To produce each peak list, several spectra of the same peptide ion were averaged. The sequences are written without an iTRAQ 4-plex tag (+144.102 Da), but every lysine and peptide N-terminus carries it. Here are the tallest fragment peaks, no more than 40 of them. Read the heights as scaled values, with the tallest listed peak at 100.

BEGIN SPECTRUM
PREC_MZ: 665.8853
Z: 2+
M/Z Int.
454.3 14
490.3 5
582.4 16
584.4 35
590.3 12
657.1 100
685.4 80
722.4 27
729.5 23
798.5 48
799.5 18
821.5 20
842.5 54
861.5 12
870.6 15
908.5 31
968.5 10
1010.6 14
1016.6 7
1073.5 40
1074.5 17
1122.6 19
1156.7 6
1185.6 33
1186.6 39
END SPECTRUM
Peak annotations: 454.3 -> y4-NH3, 584.4 -> y5, 657.1 -> precursor-H2O^2+, 685.4 -> y6, 729.5 -> b6-H2O, 798.5 -> y7, 799.5 -> y7 isotope, 842.5 -> b7-H2O, 1016.6 -> y9, 1073.5 -> y10, 1074.5 -> y10 isotope, 1156.7 -> b10
Ranking: {"LGM(ox)ALTIPQAR": "high, 99%"}
Modifications: oxidation on M3
Elemental formula: C55[13C]3H103N16[15N]O16S
Cleavages seen: 6 of 10

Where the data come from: Sample species: Arabidopsis thaliana. Fragmentation by CID. Fragments were measured at unit resolution, so match them within 0.5 m/z.